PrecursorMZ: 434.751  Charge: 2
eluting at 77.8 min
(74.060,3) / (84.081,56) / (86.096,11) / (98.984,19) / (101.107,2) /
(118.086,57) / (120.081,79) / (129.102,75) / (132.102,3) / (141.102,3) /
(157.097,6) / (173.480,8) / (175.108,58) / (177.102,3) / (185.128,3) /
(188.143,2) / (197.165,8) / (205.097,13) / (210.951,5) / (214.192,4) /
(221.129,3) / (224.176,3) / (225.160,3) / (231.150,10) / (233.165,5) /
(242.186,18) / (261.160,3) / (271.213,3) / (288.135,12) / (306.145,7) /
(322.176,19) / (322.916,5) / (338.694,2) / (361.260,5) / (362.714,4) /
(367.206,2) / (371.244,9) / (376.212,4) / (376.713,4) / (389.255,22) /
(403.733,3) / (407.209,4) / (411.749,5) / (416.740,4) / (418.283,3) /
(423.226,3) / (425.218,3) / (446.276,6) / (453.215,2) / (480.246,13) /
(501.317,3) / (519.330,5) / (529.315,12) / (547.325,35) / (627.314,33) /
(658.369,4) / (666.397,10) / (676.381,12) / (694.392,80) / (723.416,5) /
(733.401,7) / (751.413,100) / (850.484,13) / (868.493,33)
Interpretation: KLFGTFGV
Confidence: 99%
Other contenders: nothing close
Chemical formula: C43H65N9O10 | Theoretical neutral mass: 867.4854 Da | Explained intensity: 80% | Backbone bonds with an ion: 6 of 7 | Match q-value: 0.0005 | Protein: La-related protein 6 (LARP6, Q9BRS8) | Position in protein: 219-226
Assigned peaks: 74.060 is T immonium | 84.081 is K-NH3 immonium | 86.096 is L/I immonium | 101.107 is a(1) | 118.086 is y(1) | 120.081 is F immonium | 157.097 is y(2)-H2O | 175.108 is y(2) | 177.102 is int(FG-CO) | 205.097 is int(FG) | 214.192 is a(2) | 224.176 is b(2)-H2O | 225.160 is b(2)-NH3 | 233.165 is int(LF-CO) | 242.186 is b(2) | 261.160 is int(LF) | 288.135 is int(FGT-H2O) | 306.145 is int(FGT) | 322.176 is y(3) | 338.694 is b(6)-H2O++ | 361.260 is a(3) | 367.206 is b(7)-H2O++ | 371.244 is b(3)-H2O | 376.212 is b(7)++ | 389.255 is b(3) | 418.283 is a(4) | 423.226 is y(4) | 446.276 is b(4) | 453.215 is int(FGTF) | 480.246 is y(5) | 519.330 is a(5) | 529.315 is b(5)-H2O | 547.325 is b(5) | 627.314 is y(6) | 666.397 is a(6) | 676.381 is b(6)-H2O | 694.392 is b(6) | 723.416 is a(7) | 733.401 is b(7)-H2O | 751.413 is b(7) | 868.493 is precursor

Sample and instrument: This one is from Homo sapiens. Experimental condition: run type: fraction series; strain: SK-N-MC expressing HLA-A*02:01; material: cells; health: Ewing sarcoma; treatment: untreated; extract: HLA class I peptides (bb7.2 immunoprecipitation); fraction: 9. The peptides were not produced by a protease digestion step. MS used: Orbitrap Fusion.